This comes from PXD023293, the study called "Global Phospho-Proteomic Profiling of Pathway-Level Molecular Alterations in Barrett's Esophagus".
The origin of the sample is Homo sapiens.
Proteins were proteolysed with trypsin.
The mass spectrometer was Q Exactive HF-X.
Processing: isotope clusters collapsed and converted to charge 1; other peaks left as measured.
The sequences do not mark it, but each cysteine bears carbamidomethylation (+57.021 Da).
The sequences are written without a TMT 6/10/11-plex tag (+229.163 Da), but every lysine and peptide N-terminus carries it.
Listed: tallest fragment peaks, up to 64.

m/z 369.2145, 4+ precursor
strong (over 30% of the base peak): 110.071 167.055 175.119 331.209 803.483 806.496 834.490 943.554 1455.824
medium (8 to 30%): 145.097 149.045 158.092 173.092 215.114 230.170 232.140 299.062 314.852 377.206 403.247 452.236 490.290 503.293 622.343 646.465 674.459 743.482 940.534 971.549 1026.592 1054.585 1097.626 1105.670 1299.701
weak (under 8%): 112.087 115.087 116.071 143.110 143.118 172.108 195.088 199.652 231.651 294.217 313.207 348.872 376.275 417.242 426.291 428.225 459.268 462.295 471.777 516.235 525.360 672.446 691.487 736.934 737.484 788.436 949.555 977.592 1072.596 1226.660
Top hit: KSCHTAVGR
Match probability: 0.98
Molecular formula: C56[13C]8H110N18[15N]2O17S | Calculated monoisotopic mass: 1472.8288 Da | Share of listed intensity explained: 55% | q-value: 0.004 | Protein match: Serotransferrin (TF, P02787) | Position in protein: 467-475 | Species: Homo sapiens
Peak annotations:
110.071  Imm-H
112.087  Imm-R-NH3
145.097  int. TA-CO
158.092  y1-NH3
173.092  int. TA
175.119  y1
215.114  y2-NH3
230.170  whole tag
232.140  y2
294.217  b1++
331.209  y3
503.293  y5
622.343  y6-H2O
646.465  a2
674.459  b2
806.496  a3
834.490  b3
943.554  a4
971.549  b4
1054.585  b5-H2O
1072.596  b5